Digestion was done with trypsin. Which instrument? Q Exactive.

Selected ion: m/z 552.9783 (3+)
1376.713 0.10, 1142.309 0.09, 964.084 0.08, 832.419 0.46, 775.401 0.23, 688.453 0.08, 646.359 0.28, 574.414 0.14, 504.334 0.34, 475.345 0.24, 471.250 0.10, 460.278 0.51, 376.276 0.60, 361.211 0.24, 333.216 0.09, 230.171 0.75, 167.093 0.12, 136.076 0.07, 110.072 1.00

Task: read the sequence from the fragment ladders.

The neutral mass calculated from the precursor m/z 552.9783 and charge 3+ is 1655.913 Da.

y ladder, read from the C-terminal end, beginning with water plus a proton (19.018):
y1 376.276: +357.258 = K(+229.16)
y2 475.345: +99.069 = V
y3 574.414: +99.069 = V
y4 688.453: +114.039 = N
Intact peptide (MH+) less the final y ion: 968.47 = a gap, left open

Here is the b series, read from the N-terminus and starting from a proton (1.007):
b1 361.211: +360.204 = M with the terminal +229.16
b2 460.278: +99.067 = V
b3 646.359: +186.081 = W
b4 775.401: +129.042 = E
b5 832.419: +57.018 = G

Joining the ladders at b 832.419 and y 688.453: 137.06 = H

With a calculated mass of 1655.922 Da, [TMT6plex]-MVWEGHNVVK[TMT6plex] is the matched peptide.

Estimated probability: 99%
Interpreted peaks: {"y1": 376.276, "y2": 475.345, "y3": 574.414, "y4": 688.453, "b1": 361.211, "b2": 460.278, "b3": 646.359, "b4": 775.401, "b5": 832.419, "a1": 333.216, "H immonium": 110.072, "cleaved tag": 230.171}